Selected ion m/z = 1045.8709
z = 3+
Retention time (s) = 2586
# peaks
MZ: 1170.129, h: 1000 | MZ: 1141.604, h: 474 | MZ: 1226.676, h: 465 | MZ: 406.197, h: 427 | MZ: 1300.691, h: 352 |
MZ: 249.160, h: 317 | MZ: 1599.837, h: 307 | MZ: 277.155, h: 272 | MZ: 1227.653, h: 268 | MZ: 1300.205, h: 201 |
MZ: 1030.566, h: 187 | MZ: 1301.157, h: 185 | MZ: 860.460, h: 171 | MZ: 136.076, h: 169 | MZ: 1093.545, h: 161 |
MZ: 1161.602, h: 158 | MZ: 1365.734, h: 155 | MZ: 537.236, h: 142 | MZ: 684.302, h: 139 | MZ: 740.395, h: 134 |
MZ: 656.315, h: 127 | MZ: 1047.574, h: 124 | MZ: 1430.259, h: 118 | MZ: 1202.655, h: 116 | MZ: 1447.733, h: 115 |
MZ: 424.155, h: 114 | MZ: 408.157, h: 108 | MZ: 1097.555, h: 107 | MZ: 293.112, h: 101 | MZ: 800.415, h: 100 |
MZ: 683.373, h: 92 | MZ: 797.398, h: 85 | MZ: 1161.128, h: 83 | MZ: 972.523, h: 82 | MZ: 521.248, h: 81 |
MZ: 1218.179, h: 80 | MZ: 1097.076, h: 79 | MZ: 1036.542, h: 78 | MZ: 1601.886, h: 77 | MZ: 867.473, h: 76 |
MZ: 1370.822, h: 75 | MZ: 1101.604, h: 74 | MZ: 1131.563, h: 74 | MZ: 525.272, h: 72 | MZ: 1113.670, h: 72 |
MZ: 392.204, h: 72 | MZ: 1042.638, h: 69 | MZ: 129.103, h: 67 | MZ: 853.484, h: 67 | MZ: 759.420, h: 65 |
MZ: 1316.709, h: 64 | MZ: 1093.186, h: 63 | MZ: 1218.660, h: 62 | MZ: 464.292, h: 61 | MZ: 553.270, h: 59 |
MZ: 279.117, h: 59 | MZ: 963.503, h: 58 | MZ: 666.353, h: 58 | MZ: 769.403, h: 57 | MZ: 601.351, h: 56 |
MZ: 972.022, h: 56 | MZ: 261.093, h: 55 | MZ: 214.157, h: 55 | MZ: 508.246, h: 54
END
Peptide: LYEMFLGPLEQSKPWNTAGITGTHGFLK
ID confidence: 0.99
Chemical formula: C146H219N35O40S
Theoretical neutral mass: 3134.5899 Da
Mass error: +0.3 ppm
Explained intensity: 70%
Bond coverage: 17 of 27
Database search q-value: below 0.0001
Labelled peaks: y4 at 464.292; y5 at 601.351; y7 at 759.420; y8 at 860.460; y10 at 1030.566; y11 at 1101.604; y12 at 1202.655; y13 at 1316.709; y15 at 1599.837; y15^2+ at 800.415; y18^2+ at 972.022; y19^2+ at 1036.542; y21^2+ at 1141.604; y22^2+ at 1170.129; y23^2+ at 1226.676; y24^2+ at 1300.205; y25^2+ at 1365.734; y26^2+ at 1430.259; b2 at 277.155; b3 at 406.197; b4 at 537.236; b5 at 684.302; b6 at 797.398; y1-18 at 129.103; y18-17^2+ at 963.503; y22-18^2+ at 1161.128; y22-17^2+ at 1161.602; a2 at 249.160; a5 at 656.315; a6 at 769.403; internal-EM at 261.093; internal-MF at 279.117; internal-MFL at 392.204; internal-YEM at 424.155; internal-EMFL at 521.248; internal-PLEQSK at 683.373; imm Y at 136.076; y18^2+ isotope at 972.523

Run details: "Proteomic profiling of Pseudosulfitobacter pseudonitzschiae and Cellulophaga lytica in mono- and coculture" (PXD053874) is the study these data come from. Organisms in this study: Cellulophaga lytica and Pseudosulfitobacter pseudonitzschiae. Proteins were proteolysed with trypsin. Fragmentation was carried out by HCD, with Orbitrap Exploris 480 as the instrument.